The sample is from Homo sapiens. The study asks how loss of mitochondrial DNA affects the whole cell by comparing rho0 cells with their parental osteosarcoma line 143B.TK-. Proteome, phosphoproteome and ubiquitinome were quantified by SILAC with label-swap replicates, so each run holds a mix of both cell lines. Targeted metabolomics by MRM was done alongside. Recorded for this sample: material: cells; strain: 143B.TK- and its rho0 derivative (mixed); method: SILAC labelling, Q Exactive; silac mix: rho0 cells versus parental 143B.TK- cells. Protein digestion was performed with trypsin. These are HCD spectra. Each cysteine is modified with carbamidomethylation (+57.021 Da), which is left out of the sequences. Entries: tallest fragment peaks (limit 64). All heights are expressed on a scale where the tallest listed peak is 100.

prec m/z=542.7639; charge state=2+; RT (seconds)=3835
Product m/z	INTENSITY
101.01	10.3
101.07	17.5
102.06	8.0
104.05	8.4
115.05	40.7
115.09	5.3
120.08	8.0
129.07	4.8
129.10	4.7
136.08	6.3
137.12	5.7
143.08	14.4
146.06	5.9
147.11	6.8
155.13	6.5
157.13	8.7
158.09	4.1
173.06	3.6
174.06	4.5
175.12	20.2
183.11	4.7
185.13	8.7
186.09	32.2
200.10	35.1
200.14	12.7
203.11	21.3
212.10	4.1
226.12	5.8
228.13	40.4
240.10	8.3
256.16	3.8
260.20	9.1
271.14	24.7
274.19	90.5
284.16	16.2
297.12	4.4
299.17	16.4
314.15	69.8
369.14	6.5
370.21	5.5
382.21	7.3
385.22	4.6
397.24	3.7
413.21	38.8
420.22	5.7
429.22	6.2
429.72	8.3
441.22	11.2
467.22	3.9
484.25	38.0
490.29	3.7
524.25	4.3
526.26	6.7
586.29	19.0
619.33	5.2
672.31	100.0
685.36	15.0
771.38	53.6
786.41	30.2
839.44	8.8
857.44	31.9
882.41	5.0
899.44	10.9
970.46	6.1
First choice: [+43.0058]-AAQVMGPPDR [0.99]
Formula: C44H73N15O15S
Error: +0.1 ppm
Share of listed intensity explained: 57%
Backbone bonds with an ion: 7 of 9
Protein match: Far upstream element-binding protein 3 (FUBP3, Q96I24)
Taxon: Homo sapiens
Measured neutral mass: 1083.513 Da
Order taken from the database: P7-D9
Annotation:
ion	m/z
imm. Q	101.07
imm. M	104.05
b1	115.05
a2	158.09
y1	175.12
b2	186.09
int(AQ)	200.10
int(QV-CO)	200.14
int(QV)	228.13
y5 2+	271.14
b3-NH3	297.12
int(AQV)	299.17
b3	314.15
a4	385.22
b4	413.21
y8-H2O 2+	441.22
y4-NH3	467.22
y4	484.25
y5-NH3	524.25
y6	672.31
y7	771.38
y8-NH3	882.41
y8	899.44